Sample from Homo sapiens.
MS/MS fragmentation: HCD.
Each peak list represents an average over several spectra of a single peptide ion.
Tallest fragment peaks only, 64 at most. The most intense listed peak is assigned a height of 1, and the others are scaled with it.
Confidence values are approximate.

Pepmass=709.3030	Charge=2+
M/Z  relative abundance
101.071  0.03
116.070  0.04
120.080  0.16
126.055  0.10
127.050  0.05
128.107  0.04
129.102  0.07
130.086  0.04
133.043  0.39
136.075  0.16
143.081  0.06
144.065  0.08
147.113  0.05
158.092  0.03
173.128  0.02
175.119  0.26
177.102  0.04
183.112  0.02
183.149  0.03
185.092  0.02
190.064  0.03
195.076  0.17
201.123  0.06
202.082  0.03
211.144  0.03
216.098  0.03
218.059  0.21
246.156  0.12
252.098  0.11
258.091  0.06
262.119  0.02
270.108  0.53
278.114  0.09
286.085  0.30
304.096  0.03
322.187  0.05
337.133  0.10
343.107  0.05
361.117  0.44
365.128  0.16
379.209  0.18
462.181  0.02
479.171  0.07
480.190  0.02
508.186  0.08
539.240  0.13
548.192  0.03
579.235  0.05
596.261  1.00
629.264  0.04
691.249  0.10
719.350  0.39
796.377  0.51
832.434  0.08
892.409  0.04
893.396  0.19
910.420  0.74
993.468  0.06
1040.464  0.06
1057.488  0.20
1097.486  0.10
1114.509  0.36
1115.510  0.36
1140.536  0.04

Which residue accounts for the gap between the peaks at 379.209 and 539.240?
The two peaks differ by 160.031; this matches cysteine (C) with carbamidomethylation, residue mass 160.031.

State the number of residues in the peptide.
The peptide has 12 residues.

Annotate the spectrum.
y1 = 175.119; y2 = 322.187; y3 = 379.209; y4 = 539.240; y5 = 596.261; y7 = 796.377; y8 = 910.420; y9 = 1057.488; y10 = 1114.509; b1 = 144.065; b2 = 304.096; b3 = 361.117; b4 = 508.186; y1-NH3 = 158.092; y5-NH3 = 579.235; y8-H2O = 892.409; y8-NH3 = 893.396; y9-NH3 = 1040.464; y10-NH3 = 1097.486; y11-NH3 2+ = 629.264; b2-H2O = 286.085; b3-H2O = 343.107; b6-H2O = 691.249; a1 = 116.070; a4 = 480.190; int SI-CO = 173.128; int SI-H2O = 183.112; int C(cam)G-CO = 190.064; int SI = 201.123; int NS = 202.082; int C(cam)G = 218.059; int FN = 262.119; int C(cam)GF = 365.128; int C(cam)GFN = 479.171; imm. F = 120.080; imm. C(cam) = 133.043; y10 13C = 1115.510

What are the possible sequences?
(ac)-TC(cam)GFNSIGC(cam)GFR (prob. 99%)

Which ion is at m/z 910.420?
What appears at m/z 910.420 is y8, namely the last 8 residues (NSIGCGFR), charge 1+.

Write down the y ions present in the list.
y1, y2, y3, y4, y5, y7, y8, y9 and y10.

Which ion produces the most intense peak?
The peak at m/z 596.261 is y5: the last 5 residues (GCGFR), charge 1+.

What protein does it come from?
Keratin, type II cuticular Hb3 (KRT83, P78385), residues 2 to 13.